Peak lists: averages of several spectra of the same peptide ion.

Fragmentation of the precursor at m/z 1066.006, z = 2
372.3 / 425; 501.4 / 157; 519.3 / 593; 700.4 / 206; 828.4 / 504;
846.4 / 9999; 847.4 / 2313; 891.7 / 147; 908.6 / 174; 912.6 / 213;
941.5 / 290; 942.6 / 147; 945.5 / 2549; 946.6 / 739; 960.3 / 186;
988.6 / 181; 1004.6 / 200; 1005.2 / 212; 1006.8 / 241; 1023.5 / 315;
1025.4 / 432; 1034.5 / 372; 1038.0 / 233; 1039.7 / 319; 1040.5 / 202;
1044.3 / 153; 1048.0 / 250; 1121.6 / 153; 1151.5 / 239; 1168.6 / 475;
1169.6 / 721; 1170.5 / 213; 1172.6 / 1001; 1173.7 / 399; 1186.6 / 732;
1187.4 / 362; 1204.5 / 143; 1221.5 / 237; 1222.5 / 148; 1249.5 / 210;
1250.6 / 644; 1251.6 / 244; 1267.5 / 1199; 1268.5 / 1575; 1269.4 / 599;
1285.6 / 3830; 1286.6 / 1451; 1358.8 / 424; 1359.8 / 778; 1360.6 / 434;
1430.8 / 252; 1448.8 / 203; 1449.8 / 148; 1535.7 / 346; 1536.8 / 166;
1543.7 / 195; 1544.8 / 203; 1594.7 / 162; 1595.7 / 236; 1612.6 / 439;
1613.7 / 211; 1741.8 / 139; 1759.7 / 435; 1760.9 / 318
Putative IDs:
- FDDAM(ox)SYLNLVPTEFPGAK | 90%
PTMs: oxidation on M5
Chemical formula: C97H143N21O31S
Calculated monoisotopic mass: 2129.9980 Da
Share of listed intensity explained: 69%
Organism: Schizosaccharomyces pombe
Order not fixed by the main ion series: F1-M5, Y7-L8, N9-L10, V11-E14, P16-K19
Peak labels:
372.3: y4
519.3: y5 +F
945.5: y9
1172.6: y11 +NL
1448.8: y13 +YL
1535.7: y14 +S
1186.6: b10
1612.6: b14
1759.7: b15 +F
1430.8: y13-18
941.5: b8-18
1168.6: b10-18
1169.6: b10-17
1267.5: b11-18
1268.5: b11-17
1594.7: b14-18
1595.7: b14-17
1741.8: b15-18
846.4: y8 or b7
1285.6: y12 or b11
942.6: b8-18 iso1
946.6: y9 iso1
1170.5: b10-17 iso1
1173.7: y11 iso1
1187.4: b10 iso1
1269.4: b11-17 iso1
1449.8: y13 iso1
1536.8: y14 iso1
1613.7: b14 iso1

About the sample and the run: The material is from Schizosaccharomyces pombe. Note that fragmentation was by CID. Fragments were measured at unit resolution, so match them within 0.5 m/z.